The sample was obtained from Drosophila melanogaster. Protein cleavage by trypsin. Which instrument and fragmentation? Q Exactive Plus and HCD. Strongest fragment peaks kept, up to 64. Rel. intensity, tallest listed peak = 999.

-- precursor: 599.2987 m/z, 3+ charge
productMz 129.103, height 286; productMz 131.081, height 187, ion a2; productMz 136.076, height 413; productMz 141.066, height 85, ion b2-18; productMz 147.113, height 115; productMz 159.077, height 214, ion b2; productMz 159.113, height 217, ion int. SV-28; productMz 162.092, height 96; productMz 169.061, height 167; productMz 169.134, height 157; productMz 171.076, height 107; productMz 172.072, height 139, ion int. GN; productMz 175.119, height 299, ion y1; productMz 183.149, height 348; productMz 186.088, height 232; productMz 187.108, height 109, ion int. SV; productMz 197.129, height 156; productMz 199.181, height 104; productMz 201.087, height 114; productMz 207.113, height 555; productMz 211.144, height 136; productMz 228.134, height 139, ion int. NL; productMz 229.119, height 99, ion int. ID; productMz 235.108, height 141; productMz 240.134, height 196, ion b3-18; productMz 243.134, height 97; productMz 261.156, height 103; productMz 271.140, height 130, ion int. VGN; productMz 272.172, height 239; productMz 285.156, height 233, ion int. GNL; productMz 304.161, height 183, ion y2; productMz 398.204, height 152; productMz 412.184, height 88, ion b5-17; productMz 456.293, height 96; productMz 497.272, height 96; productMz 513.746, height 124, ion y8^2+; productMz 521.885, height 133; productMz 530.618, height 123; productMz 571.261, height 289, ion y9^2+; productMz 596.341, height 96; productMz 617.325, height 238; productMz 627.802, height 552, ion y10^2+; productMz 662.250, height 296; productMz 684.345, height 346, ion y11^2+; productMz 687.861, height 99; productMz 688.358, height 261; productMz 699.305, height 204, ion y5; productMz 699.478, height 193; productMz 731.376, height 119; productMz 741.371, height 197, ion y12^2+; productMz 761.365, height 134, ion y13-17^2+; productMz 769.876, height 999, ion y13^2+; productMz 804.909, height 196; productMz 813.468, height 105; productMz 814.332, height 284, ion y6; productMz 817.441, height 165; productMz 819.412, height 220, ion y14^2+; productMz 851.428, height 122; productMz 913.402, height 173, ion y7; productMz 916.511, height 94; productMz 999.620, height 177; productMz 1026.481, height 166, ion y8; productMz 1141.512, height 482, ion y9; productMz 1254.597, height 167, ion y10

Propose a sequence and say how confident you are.
ASVGNLIDLVDHEEER, 0.99

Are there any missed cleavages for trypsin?
Missed cleavages: none.

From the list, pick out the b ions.
b2.

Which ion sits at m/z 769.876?
The ion observed at m/z 769.876 is y13^2+. It represents the last 13 residues (GNLIDLVDHEEER), charge 2+.

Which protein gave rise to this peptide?
X11L, isoform F (X11L, X2JE74), residues 246 to 261.